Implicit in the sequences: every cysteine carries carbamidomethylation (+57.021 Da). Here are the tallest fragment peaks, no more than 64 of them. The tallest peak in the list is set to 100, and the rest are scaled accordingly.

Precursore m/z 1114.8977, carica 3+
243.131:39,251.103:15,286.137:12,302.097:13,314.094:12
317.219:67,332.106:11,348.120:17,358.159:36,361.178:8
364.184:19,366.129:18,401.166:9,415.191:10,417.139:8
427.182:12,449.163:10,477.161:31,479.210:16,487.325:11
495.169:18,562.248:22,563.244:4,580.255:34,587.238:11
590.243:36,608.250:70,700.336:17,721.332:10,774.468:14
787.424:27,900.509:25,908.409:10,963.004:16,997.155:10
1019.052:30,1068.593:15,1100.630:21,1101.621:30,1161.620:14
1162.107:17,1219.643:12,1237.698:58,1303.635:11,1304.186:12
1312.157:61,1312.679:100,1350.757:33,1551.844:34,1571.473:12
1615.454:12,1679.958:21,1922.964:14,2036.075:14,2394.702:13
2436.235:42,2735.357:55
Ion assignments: y3 (317.219), y5 (487.325), y8 (787.424), y9 (900.509), y11 (1100.630), y12 (1237.698), y13 (1350.757), y20 (2036.075), y24 (2436.235), y26 (2735.357), b2 (243.131), b3 (358.159), b5 (608.250), b6 (721.332), b4-H2O (427.182), b5-H2O (590.243), a5 (580.255), internal-DAV (286.137), internal-DDA (302.097), internal-EDS-H2O (314.094), internal-EDS (332.106), internal-SYI (364.184), internal-DSY (366.129), internal-DDAV (401.166), internal-IWD (415.191), internal-WDD (417.139), internal-DSYI (479.210), internal-EDSY (495.169)
First choice: IEDSYIWDDAVIEDGATVLHSIIANDAVIGK (high)
Elemental formula: C149H232N36O51; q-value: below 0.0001; Source protein: Mannose-1-phosphate guanyltransferase (SMACR_08304, A0A8S8ZQ17); Location: 382-412; Protein's organism: Sordaria macrospora; Order not shown by the fragments: I1-E2, S4-Y5, D8-V11, I12-V18, S21-I22, A24-D26, A27-V28, I29-K31

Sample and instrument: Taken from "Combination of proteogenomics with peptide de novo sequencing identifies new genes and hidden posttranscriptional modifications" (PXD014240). This one is from Sordaria macrospora. Recorded for this sample: strain: R19027 (wild type); genotype: wild type; genome: PRJNA391581; material: mycelium; time: 7 days; medium: BMM liquid medium; method: trypsin digestion, pH 8. Protein digestion was performed with trypsin.